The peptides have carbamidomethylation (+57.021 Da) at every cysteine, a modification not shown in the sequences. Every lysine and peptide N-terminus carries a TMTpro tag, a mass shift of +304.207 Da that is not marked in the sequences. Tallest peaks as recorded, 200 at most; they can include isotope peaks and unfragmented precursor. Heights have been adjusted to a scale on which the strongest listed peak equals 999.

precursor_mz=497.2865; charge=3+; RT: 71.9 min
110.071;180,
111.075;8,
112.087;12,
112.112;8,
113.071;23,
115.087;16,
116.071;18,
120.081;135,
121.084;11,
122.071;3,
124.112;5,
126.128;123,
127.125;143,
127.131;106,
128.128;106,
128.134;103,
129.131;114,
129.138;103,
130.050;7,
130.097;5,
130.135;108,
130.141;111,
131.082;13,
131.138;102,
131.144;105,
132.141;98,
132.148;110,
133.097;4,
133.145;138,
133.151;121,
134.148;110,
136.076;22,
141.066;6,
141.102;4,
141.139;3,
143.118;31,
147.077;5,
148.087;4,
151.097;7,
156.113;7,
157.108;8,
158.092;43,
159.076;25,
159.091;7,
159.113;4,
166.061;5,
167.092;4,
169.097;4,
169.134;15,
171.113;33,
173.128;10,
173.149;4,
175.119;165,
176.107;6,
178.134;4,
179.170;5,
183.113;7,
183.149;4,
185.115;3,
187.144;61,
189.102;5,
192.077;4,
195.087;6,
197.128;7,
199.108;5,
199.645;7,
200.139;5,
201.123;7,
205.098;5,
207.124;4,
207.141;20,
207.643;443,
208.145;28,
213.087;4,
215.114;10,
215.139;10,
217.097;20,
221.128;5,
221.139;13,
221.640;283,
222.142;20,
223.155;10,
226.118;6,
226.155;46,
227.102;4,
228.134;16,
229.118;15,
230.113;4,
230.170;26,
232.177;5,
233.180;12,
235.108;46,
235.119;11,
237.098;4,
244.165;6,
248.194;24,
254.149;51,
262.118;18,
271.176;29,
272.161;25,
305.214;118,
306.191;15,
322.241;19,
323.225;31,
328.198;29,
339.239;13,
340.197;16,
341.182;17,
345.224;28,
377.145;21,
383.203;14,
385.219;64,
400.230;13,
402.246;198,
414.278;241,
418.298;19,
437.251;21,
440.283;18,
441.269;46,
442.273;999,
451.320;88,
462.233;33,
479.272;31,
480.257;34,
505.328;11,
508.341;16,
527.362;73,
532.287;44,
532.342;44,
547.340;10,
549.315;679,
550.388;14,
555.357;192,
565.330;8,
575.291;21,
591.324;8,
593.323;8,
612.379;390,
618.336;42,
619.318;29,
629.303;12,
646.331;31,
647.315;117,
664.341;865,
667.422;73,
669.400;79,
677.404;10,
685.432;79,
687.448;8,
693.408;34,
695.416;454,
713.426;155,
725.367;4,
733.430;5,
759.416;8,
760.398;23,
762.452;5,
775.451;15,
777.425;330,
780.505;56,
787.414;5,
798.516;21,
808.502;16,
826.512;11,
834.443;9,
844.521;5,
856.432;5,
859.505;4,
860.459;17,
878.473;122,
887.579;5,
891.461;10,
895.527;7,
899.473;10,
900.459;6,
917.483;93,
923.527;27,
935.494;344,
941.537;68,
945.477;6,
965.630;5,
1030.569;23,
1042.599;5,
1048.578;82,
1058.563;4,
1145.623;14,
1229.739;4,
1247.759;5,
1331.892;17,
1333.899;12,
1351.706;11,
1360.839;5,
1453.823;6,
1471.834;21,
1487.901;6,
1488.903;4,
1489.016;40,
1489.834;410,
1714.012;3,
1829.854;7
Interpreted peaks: 175.12 (y1) | 345.22 (y3) | 402.25 (y4) | 549.32 (y5) | 664.34 (y6) | 777.43 (y7) | 878.47 (y8) | 935.49 (y9) | 1048.58 (y10) | 442.27 (b1) | 221.64 (b1++) | 555.36 (b2) | 612.38 (b3) | 713.43 (b4) | 826.51 (b5) | 941.54 (b6) | 1145.62 (b8) | 157.11 (y1-H2O) | 158.09 (y1-NH3) | 271.18 (y2-NH3) | 328.20 (y3-NH3) | 385.22 (y4-NH3) | 532.29 (y5-NH3) | 647.32 (y6-NH3) | 760.40 (y7-NH3) | 860.46 (y8-H2O) | 917.48 (y9-H2O) | 1030.57 (y10-H2O) | 695.42 (b4-H2O) | 808.50 (b5-H2O) | 923.53 (b6-H2O) | 414.28 (a1) | 527.36 (a2) | 685.43 (a4) | 798.52 (a5) | 131.08 (internal GT-CO) | 141.07 (internal GT-H2O) | 143.12 (internal LG-CO) | 159.08 (internal GT) | 171.11 (internal LG) | 187.14 (internal TL-CO) | 197.13 (internal TL-H2O) | 201.12 (internal LN(deam)-CO) | 205.10 (internal FG) | 215.14 (internal TL) | 228.13 (internal GGI) | 229.12 (internal LN(deam)) | 254.15 (internal LGT-H2O) | 262.12 (internal FGG) | 272.16 (internal LGT) | 377.15 (internal N(deam)FGG) | 110.07 (immonium H) | 112.09 (immonium R-NH3) | 120.08 (immonium F) | 305.21 (whole tag) | 126.13 (tag reporter) | 127.13 (tag reporter) | 127.13 (tag reporter) | 128.13 (tag reporter) | 128.13 (tag reporter) | 129.13 (tag reporter) | 129.14 (tag reporter) | 130.14 (tag reporter) | 130.14 (tag reporter) | 131.14 (tag reporter) | 131.14 (tag reporter) | 132.14 (tag reporter) | 132.15 (tag reporter) | 133.15 (tag reporter) | 133.15 (tag reporter) | 134.15 (tag reporter) | 111.08 (immonium H iso1) | 121.08 (immonium F iso1) | 222.14 (b1++ iso1)
Candidates:
1. HLGTLN(deam)FGGIR (confidence 0.99)
Modified residues: deamidation on N6 | Formula: C61[13C]7H109N17[15N]2O18 | Share of listed intensity explained: 77% | Bonds covered: 9 of 10 | Source protein: V-type proton ATPase 116 kDa subunit a 1 (Atp6v0a1, P25286) | Protein positions: 668-678 | Order not fixed by the main ion series: G9-I10

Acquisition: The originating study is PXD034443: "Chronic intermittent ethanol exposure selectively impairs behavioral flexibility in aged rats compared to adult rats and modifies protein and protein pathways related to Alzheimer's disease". The sample under study is from Rattus norvegicus. Young adult (8 weeks) and aged (70 weeks) rats received ethanol or water by gavage every other day ten times, then were tested for spatial memory and behavioral flexibility. Hippocampal proteomes and phosphoproteomes were compared between ethanol- and water-treated rats within each age group using TMTpro multiplexing, with one plex per age group fractionated into many runs. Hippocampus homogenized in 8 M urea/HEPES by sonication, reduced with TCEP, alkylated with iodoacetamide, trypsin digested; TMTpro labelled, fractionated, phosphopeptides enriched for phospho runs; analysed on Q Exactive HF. Recorded for this sample: material: hippocampus; time: young adult (8 weeks old at start); tmt mix: ethanol gavage and water gavage rats; fraction: 9. Digestion: trypsin. Which instrument? Q Exactive HF.